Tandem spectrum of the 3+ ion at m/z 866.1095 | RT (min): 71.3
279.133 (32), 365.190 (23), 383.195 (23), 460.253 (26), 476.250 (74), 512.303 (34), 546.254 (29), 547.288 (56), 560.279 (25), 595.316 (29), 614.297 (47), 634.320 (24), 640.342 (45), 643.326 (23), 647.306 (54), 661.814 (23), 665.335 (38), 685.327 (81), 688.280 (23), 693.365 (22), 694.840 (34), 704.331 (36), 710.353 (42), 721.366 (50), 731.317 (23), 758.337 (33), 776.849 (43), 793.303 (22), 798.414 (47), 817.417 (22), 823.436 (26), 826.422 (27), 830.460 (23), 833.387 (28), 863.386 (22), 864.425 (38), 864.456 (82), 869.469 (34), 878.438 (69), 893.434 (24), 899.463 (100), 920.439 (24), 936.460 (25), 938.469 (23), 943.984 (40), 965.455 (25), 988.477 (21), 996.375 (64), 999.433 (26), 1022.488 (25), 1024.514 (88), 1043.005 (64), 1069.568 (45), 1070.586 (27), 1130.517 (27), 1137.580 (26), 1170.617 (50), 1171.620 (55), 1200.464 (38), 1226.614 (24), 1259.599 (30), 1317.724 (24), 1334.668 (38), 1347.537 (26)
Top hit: VIALDPEDAGTYTLLSNIYANSQK
Conf.: very likely
Mods: none | Explained intensity: 12% | Bond coverage: 5 of 23 | Precursor neutral mass: 2595.307 Da
Labelled peaks: y4 at 476.250 | y5 at 547.288 | y6 at 710.353 | y7 at 823.436 | y9 at 1024.514

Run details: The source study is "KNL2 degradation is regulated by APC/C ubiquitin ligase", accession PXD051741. The sample comes from Arabidopsis thaliana. The protein sample was treated with trypsin for digestion. Acquisition was done on maXis.